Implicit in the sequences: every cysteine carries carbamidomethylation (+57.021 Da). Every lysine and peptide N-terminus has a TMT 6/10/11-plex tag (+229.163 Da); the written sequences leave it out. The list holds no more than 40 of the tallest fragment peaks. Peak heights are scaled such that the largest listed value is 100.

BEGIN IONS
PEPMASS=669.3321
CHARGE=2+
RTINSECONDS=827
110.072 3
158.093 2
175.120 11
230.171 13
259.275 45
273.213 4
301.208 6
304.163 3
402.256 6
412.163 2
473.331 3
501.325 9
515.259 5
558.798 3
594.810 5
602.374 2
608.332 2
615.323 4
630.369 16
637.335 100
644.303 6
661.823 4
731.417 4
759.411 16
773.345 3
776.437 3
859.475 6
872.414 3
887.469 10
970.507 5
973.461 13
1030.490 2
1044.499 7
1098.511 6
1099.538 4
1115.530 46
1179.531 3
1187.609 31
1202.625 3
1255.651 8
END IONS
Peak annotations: 158.093 (y1-NH3) | 175.120 (y1) | 230.171 (intact tag) | 273.213 (a1) | 301.208 (b1) | 304.163 (y2) | 402.256 (b2) | 473.331 (a3) | 501.325 (b3) | 515.259 (y4-CH4SO) | 602.374 (a4) | 630.369 (b4) | 637.335 (precursor-CH4SO(2+)) | 644.303 (y5-CH4SO) | 731.417 (a5) | 759.411 (b5) | 773.345 (y6-CH4SO) | 859.475 (a6) | 872.414 (y7-CH4SO) | 887.469 (b6) | 970.507 (b7-CH4SO) | 973.461 (y8-CH4SO)
Peptide call: ATVEEQM(+15.99)ER (secure, 99%)
Molecular formula: C51[13C]4H93N14[15N]O21S
Monoisotopic mass: 1336.6496 Da
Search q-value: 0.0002
From protein: Surfactin synthase subunit 2 (srfAB, Q04747)
Order not fixed by the main ion series: none

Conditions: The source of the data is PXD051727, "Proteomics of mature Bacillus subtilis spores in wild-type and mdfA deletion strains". Sample source (organism): Bacillus subtilis PY79. Sample conditions: strain: PY79; material: mature spores; extract: high pH reversed-phase peptide fraction; fraction: 1. The protease used was trypsin. Instrument | Orbitrap Fusion.